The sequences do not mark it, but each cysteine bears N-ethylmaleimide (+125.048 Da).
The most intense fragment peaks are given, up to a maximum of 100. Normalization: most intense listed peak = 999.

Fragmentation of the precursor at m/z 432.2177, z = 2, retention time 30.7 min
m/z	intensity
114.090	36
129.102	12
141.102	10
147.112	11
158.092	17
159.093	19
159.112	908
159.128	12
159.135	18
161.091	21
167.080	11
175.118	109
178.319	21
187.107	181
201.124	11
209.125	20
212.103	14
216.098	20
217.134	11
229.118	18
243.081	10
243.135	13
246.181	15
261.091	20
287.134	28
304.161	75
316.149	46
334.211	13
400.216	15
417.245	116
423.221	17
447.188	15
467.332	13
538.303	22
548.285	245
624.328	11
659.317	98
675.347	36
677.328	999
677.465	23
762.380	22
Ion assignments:
175.118	y1
304.161	y2
417.245	y3
548.285	y4
677.328	y5
187.107	b2
316.149	b3
447.188	b4
158.092	y1-17
287.134	y2-17
400.216	y3-17
659.317	y5-18
159.112	a2
201.124	VE-28 internal
229.118	VE internal
243.081	EM-18 internal
243.135	IE internal
261.091	EM internal
Sequence: SVEMIER (0.99)
Intensity explained: 88%; Bond coverage: 5 of 6; Neutral mass: 862.421 Da

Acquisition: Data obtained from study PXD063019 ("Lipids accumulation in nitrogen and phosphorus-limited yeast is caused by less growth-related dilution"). The study covers Yarrowia lipolytica and Rhodotorula toruloides. The sample: strain: IFO0880; material: cells; method: label-free data-dependent acquisition, Orbitrap Fusion Lumos. Peptides were produced with trypsin as the protease. Fragmentation: HCD.